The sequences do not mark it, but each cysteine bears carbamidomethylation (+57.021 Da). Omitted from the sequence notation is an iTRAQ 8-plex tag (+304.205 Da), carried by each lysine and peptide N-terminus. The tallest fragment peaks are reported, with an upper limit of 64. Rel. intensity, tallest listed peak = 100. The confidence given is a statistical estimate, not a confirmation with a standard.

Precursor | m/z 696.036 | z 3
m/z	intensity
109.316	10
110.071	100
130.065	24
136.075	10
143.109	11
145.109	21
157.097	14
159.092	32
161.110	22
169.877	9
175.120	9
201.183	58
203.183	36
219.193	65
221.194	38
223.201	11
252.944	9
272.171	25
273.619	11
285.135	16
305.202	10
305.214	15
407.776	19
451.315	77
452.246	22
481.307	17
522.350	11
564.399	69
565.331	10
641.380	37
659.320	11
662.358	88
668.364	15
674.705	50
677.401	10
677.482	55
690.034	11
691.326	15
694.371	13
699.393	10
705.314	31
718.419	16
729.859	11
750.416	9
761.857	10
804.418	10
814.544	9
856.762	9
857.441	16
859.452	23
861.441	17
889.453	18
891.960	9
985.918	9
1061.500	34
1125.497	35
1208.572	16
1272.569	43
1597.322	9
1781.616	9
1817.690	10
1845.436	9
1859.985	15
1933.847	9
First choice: M(ox)IEGSDGDFHLLK
Confidence: 99%
Formula: C78[13C]14H148N22[15N]2O28S; Calculated monoisotopic mass: 2085.1026 Da; Cleavages seen: 9 of 12; Neutral mass: 2085.086 Da; Order not fixed by the main ion series: S5-D8
Peak assignments: imm H (110.071) | whole tag (305.214) | y4(2+) (407.776) | y1 (451.315) | b1 (452.246) | y5(2+) (481.307) | y2 (564.399) | b2 (565.331) | y9(2+) (668.364) | p-64(3+) (674.705) | y3 (677.482) | p-18(3+) (690.034) | b3 (694.371) | b10(2+) (705.314) | b11(2+) (761.857) | y4 (814.544) | b6-64 (889.453) | b8-64 (1061.500) | b8 (1125.497) | b9-64 (1208.572) | b9 (1272.569)

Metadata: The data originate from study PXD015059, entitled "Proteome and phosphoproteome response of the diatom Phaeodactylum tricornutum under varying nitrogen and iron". Species sampled: Phaeodactylum tricornutum. These spectra were measured on LTQ Orbitrap Velos.